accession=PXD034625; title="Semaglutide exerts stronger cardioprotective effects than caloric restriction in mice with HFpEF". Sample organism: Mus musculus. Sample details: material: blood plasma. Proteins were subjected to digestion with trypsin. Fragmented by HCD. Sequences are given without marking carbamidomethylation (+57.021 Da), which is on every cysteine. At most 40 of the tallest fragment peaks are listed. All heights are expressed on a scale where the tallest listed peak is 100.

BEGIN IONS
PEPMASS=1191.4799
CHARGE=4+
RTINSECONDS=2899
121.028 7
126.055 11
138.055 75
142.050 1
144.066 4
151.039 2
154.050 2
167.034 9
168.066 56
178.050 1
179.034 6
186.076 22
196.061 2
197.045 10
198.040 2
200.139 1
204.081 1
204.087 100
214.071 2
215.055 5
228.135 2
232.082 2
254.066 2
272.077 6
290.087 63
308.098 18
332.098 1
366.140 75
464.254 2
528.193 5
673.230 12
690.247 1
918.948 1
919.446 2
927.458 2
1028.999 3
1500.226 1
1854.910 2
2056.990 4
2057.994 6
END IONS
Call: NLINDYVSN(HexNAc5Hex6NeuGc3)QTQGM(ox)IK, probability 0.90
Error: +1.4 ppm; Matched intensity: 83%; Cleavages seen: 3 of 15; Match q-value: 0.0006; Organism: Mus musculus; Residues the ladder does not order: N1-L2, I3-S8, N9-Q12, G13-K16
Fragment matches:
138.06  HexNAc fragment oxonium
144.07  HexNAc fragment oxonium
168.07  HexNAc-2H2O oxonium
186.08  HexNAc-H2O oxonium
200.14  a2+
204.09  HexNAc oxonium
228.14  b2+
290.09  NeuGc-H2O oxonium
308.10  NeuGc oxonium
366.14  HexHexNAc oxonium
464.25  y4+
528.19  Hex2HexNAc oxonium
919.45  b8+
927.46  Y0++
1029.00  Y1++
2056.99  Y1+
2057.99  Y1+ M+1